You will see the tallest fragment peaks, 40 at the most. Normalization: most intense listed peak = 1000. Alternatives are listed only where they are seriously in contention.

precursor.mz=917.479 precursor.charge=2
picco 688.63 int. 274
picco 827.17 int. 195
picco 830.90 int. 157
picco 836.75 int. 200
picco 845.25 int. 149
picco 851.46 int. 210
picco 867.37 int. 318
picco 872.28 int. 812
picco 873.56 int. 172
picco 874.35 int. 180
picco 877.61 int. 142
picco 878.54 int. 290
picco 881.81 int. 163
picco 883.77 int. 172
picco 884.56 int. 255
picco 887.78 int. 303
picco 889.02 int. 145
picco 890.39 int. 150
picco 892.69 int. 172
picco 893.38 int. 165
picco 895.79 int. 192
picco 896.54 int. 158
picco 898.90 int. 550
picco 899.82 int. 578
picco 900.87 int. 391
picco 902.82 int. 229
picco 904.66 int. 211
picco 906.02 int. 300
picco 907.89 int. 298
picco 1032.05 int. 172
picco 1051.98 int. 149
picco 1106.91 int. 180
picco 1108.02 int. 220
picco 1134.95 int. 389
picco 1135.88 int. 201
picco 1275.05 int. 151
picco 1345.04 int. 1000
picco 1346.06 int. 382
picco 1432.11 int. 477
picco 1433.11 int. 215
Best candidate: TDSVSPIFDAIADELLK (highly likely, 90%)
Mods: none
Chemical formula: C82H132N18O29
Backbone bonds with an ion: 5 of 16
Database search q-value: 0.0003
Neutral mass: 1832.943 Da
Residues the ladder does not order: D2-V4, P6-I7, F8-I11, A12-K17
Assigned peaks:
y12: 1345.04
y13: 1432.11
y10: 1134.95
y12 M+1: 1346.06
y16^2: 867.37
y6: 688.63
y13 M+1: 1433.11
y10 M+1: 1135.88

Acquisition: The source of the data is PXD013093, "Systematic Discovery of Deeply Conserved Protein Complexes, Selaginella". This sample is of Selaginella moellendorffii origin. The sample: run type: fraction series; material: green tissue; extract: native protein extract, size exclusion chromatography; fraction: SEC fraction 20. The digestion used trypsin. Mass spectrometer used: Orbitrap Fusion Lumos. Expect fragment mass errors of up to 0.5 m/z.